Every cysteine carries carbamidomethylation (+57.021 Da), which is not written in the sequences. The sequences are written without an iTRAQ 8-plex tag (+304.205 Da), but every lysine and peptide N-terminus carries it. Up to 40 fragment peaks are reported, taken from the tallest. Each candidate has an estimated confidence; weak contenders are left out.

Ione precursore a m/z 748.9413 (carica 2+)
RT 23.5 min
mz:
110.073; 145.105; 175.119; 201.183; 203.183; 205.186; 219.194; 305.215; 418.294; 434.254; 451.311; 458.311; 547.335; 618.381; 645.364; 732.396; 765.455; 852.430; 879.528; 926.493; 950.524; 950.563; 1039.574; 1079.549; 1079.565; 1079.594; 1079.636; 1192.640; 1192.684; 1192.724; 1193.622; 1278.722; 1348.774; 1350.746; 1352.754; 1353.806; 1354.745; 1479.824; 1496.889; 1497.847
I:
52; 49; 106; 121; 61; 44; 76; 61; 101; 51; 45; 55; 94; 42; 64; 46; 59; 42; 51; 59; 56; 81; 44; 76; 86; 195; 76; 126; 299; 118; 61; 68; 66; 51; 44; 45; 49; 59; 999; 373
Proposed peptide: LEANHGLLVAR
Probability: 0.99
Not ruled out: none close
Formula: C59[13C]7H113N20[15N]O18 | Bonds covered: 6 of 10 | Neutral mass: 1495.868 Da
Annotation:
  175.119 y1
  458.311 y4
  879.528 y8
  950.563 y9
  1079.594 y10
  418.294 b1
  547.335 b2
  618.381 b3
  926.493 b6
  1039.574 b7
  1496.889 precursor
  110.073 H immonium
  305.215 tag ion

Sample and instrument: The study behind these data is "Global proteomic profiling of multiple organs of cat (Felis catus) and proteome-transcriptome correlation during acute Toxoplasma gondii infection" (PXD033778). Biological source: Felis catus. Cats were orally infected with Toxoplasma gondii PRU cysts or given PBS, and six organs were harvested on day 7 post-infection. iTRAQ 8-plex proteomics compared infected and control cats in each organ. Sample conditions: time: 7 days post-infection. The enzyme used for digestion was trypsin. Measurements were performed with TripleTOF 5600 as the instrument.